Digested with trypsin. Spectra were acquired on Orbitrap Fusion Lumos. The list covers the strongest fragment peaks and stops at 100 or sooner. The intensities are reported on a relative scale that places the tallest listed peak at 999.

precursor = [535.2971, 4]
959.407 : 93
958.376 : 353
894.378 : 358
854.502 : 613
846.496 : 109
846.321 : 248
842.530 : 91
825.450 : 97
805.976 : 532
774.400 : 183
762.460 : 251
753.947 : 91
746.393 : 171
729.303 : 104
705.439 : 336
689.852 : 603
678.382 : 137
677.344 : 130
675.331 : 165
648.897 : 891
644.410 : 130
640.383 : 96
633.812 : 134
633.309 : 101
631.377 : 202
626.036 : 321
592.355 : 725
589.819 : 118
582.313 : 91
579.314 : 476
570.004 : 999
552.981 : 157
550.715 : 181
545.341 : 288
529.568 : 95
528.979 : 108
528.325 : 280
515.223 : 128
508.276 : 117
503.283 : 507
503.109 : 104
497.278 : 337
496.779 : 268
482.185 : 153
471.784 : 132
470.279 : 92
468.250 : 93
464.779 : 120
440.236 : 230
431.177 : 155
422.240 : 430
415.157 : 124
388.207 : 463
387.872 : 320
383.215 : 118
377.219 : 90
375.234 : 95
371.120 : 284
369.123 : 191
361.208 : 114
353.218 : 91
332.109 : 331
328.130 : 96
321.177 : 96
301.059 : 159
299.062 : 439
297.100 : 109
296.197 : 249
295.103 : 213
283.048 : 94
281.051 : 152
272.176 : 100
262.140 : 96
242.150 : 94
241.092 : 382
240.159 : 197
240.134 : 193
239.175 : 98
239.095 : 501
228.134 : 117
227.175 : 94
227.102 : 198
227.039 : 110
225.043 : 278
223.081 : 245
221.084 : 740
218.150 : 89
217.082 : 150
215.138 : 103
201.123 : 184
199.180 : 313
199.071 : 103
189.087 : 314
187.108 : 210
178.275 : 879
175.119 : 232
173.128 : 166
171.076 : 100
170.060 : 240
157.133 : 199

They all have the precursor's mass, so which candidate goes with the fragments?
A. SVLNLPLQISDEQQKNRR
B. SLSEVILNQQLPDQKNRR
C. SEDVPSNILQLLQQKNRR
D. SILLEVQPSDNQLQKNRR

Candidate C, SEDVPSNILQLLQQKNRR. Series b and y, matched ions: 2 for A, 2 for B, 14 for C and 4 for D.

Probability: 99%
Peak annotations: [(175.119, "y(1)"), (471.784, "y(7)++"), (528.325, "y(8)++"), (592.355, "y(9)++"), (648.897, "y(10)++"), (705.439, "y(11)++"), (762.460, "y(12)++"), (805.976, "y(13)++"), (854.502, "y(14)++"), (570.004, "y(14)+++"), (217.082, "b(2)"), (332.109, "b(3)"), (431.177, "b(4)"), (729.303, "b(7)"), (640.383, "y(10)-NH3++"), (753.947, "y(12)-NH3++"), (199.071, "b(2)-H2O"), (189.087, "a(2)")]